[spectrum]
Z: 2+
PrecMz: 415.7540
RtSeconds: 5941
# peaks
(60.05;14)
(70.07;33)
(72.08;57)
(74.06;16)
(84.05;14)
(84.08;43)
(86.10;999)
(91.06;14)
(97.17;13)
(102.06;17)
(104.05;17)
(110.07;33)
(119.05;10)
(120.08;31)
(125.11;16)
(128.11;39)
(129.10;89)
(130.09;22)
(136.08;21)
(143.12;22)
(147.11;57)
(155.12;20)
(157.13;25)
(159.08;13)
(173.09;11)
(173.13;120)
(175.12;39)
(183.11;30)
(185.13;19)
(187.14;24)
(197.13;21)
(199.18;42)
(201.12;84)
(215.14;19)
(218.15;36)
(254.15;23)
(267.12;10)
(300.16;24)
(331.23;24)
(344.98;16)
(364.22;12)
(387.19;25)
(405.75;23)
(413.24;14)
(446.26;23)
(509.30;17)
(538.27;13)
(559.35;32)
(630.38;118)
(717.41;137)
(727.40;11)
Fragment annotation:
147.11: y(1) +K
218.15: y(2) +A
331.23: y(3) +I
446.26: y(4) +D
559.35: y(5) +L
630.38: y(6) +A
717.41: y(7) +S
201.12: b(2) +LS
129.10: y(1)-18
130.09: y(1)-17
183.11: b(2)-18
254.15: b(3)-18
173.13: a(2)
157.13: internal-AL-28
159.08: internal-SA
185.13: internal-AL
300.16: internal-ALD
387.19: internal-SALD
413.24: internal-ALDI
60.05: Imm-S
84.08: Imm-K-17
86.10: Imm-L/I
Interpretation: LSALDIAK (0.99)
Modifications: none | Chemical formula: C37H67N9O12 | Precursor error: +3.0 ppm | Cleavages seen: 7 of 7 | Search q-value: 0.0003 | Protein match: Eukaryotic translation initiation factor 2-alpha kinase (PEK, Q9NIV1) | Taxon: Drosophila melanogaster | Measured neutral mass: 829.493 Da

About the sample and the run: The sample was prepared from Drosophila melanogaster. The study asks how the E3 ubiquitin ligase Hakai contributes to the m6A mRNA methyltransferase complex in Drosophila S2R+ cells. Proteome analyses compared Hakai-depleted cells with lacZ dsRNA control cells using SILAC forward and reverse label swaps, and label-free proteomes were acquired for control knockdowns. Conditions of this sample: strain: S2R+; material: cells; genotype: control knockdown (lacZ dsRNA). The digest was prepared with trypsin. Precursors were fragmented using HCD; instrument: Q Exactive Plus.